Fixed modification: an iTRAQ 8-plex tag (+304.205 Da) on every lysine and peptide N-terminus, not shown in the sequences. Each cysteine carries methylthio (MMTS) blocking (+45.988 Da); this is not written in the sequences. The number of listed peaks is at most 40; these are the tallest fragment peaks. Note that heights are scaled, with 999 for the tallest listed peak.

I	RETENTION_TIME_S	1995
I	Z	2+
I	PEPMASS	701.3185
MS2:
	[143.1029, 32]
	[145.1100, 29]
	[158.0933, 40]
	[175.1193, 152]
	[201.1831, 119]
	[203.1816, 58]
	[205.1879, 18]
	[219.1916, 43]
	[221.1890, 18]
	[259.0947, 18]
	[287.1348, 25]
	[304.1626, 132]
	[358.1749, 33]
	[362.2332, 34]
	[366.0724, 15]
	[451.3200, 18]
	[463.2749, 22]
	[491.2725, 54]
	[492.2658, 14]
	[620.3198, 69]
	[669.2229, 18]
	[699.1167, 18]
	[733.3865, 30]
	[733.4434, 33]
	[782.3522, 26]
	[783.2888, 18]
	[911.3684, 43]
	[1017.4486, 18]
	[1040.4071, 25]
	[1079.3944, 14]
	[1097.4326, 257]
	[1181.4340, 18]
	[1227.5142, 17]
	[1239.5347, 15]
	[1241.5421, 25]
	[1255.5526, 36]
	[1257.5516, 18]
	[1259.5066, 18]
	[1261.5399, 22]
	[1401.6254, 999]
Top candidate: GEELSCEER
Assignment confidence: firm
Theoretical neutral mass: 1400.6219 Da
Share of listed intensity explained: 62%
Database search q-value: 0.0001
From protein: 14-3-3 protein sigma (SFN, P31947)
Residues: 33-41
Protein's organism: Homo sapiens
Observed mass: 1400.622 Da
Stretches of unproven order: S5-E7
Identified fragments:
158.0933,y1-NH3
175.1193,y1
287.1348,y2-NH3
304.1626,y2
362.2332,b1
463.2749,a2
491.2725,b2
620.3198,b3
669.2229,y5
911.3684,y7
1040.4071,y8
1227.5142,b8
1401.6254,p

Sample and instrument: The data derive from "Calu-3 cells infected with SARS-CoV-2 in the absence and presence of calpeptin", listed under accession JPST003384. Derived from Homo sapiens. Sample conditions: strain: Calu-3; material: cells. The digest was prepared with trypsin. The experiment used TripleTOF 5600 as its mass spectrometer.